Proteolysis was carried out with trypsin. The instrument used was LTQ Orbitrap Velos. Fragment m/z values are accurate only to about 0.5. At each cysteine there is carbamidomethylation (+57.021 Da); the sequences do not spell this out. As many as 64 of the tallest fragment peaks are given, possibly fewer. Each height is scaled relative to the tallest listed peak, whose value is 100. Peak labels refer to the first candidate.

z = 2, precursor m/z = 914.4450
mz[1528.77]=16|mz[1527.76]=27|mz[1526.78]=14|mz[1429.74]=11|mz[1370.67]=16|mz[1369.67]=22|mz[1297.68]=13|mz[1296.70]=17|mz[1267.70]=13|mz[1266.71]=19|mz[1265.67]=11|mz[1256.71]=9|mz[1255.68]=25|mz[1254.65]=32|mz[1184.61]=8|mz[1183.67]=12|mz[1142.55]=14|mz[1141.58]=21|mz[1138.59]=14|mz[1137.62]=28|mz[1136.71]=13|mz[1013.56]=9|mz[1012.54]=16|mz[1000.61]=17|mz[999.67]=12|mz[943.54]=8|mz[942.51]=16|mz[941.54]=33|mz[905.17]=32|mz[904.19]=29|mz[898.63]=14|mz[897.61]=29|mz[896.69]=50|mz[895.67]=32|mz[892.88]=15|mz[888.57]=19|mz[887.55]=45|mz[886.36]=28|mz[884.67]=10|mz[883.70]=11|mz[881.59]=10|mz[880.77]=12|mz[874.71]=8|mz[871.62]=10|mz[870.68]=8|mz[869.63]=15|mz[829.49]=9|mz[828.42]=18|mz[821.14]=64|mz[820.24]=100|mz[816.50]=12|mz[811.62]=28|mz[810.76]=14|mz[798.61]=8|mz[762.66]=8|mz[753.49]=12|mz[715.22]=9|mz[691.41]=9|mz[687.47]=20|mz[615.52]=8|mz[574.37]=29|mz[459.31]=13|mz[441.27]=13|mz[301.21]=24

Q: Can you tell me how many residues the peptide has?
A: Number of residues: 16.

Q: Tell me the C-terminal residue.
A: That is lysine (K).

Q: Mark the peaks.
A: y3 +PGK = 301.21, y5 +GT = 459.31, y9 = 886.36, y10 +I = 999.67, y11 +H = 1136.71, y12 +E = 1265.67, y15++ +PLY = 820.24, b7 = 942.51, b11 = 1369.67, b13 +GT = 1527.76, y5-H2O = 441.27, y8-NH3 = 798.61, prec-H2O++ = 905.17, b7 13C = 943.54, b11 13C = 1370.67, b13 13C = 1528.77

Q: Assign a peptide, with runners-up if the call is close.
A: (+42.01)-M(+15.99)PLYEHIAELNGTPGK
ID confidence: 99%

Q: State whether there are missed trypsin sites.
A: No.

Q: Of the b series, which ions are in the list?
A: b7, b11 and b13.

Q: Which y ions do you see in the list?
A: y3, y5, y9, y10, y11, y12 and y15.

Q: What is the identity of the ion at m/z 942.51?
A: mz=942.51; ion=b7; description=the first 7 residues (MPLYEHI), charge 1+